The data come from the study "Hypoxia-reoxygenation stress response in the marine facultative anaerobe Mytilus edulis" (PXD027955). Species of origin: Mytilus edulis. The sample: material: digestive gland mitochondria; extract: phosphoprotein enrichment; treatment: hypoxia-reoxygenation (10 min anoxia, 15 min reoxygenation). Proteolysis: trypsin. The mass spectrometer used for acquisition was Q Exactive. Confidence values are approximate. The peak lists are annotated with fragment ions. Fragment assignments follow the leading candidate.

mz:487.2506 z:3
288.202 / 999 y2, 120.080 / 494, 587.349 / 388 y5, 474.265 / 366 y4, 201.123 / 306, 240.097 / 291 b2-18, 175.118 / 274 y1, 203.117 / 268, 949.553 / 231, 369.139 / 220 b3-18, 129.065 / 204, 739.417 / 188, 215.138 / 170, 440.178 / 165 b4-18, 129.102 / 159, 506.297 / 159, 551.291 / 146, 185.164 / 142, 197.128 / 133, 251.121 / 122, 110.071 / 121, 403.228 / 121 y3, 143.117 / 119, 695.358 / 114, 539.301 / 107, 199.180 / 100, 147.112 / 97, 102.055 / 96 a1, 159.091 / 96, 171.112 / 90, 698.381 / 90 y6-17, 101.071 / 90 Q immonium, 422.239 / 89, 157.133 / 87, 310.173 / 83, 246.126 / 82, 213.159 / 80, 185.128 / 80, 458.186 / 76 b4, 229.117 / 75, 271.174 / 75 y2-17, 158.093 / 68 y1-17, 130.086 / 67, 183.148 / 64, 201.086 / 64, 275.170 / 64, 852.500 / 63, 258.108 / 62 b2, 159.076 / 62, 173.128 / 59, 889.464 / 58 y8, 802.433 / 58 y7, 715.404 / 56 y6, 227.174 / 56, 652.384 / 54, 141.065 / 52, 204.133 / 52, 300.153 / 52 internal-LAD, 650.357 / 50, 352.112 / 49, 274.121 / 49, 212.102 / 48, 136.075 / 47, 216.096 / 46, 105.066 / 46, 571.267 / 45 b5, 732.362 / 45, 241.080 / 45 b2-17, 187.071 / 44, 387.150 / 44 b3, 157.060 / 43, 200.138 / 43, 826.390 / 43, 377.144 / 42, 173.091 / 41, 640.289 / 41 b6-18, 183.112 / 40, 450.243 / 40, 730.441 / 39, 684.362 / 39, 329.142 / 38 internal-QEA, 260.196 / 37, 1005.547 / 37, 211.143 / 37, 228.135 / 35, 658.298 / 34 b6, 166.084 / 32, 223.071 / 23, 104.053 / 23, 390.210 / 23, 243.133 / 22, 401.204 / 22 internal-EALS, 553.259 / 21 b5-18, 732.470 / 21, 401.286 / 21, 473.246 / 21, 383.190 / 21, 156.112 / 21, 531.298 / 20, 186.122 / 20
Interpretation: EQEALSSQLADLR (99%)
Error: -1.0 ppm | Share of listed intensity explained: 39% | Backbone bonds with an ion: 11 of 12 | Taxon: Mytilus edulis | Observed mass: 1458.730 Da | Stretches of unproven order: E1-Q2
Probable co-eluting peptide: VLAVEPLSINLHR (3+), giving b2 213.159, y4 539.301, y5 652.384, y6 739.417, y7 852.500, y8 949.553